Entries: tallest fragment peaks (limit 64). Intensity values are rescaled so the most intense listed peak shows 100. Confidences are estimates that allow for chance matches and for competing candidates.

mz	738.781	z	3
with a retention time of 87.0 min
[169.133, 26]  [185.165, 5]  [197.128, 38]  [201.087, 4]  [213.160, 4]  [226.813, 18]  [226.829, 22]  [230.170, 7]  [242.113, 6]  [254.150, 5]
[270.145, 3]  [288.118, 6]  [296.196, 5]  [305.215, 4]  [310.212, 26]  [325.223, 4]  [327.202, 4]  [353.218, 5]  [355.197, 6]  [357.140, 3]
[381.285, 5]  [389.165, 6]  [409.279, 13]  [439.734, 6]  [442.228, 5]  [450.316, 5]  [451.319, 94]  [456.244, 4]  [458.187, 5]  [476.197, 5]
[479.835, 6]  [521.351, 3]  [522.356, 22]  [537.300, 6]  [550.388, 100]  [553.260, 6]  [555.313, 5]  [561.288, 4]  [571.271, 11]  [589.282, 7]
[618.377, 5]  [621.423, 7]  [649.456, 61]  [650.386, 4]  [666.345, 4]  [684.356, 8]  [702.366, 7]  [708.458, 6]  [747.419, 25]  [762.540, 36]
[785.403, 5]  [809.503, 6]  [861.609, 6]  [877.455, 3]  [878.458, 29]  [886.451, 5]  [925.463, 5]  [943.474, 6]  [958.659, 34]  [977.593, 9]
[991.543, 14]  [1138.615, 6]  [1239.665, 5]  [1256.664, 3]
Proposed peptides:
#1 TSAESILTTGPVVPVIVVK(tmtpro), probability 99%
Calculated mass: 2213.3207 Da
Bond coverage: 10 of 18
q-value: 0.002
Observed mass: 2213.321 Da
Peaks accounted for: {"169.133": "internal PV-CO", "185.165": "internal VI-CO", "197.128": "internal PV", "201.087": "internal AE", "213.160": "internal VI", "242.113": "b3-H2O", "254.150": "internal GPV", "288.118": "internal SAE", "296.196": "internal PVV", "305.215": "intact tag", "310.212": "internal PVI", "353.218": "internal GPVV", "355.197": "internal TGPV", "389.165": "b4", "409.279": "internal VPVI", "451.319": "y1", "458.187": "b5-H2O", "476.197": "b5", "479.835": "y6++", "550.388": "y2", "561.288": "a6", "571.271": "b6-H2O", "589.282": "b6", "649.456": "y3", "684.356": "b7-H2O", "702.366": "b7", "762.540": "y4", "785.403": "b8-H2O", "861.609": "y5", "886.451": "b9-H2O", "943.474": "b10-H2O", "958.659": "y6", "1256.664": "b13"}

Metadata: Enzyme used for proteolysis: trypsin. Instrument = Orbitrap Fusion Lumos.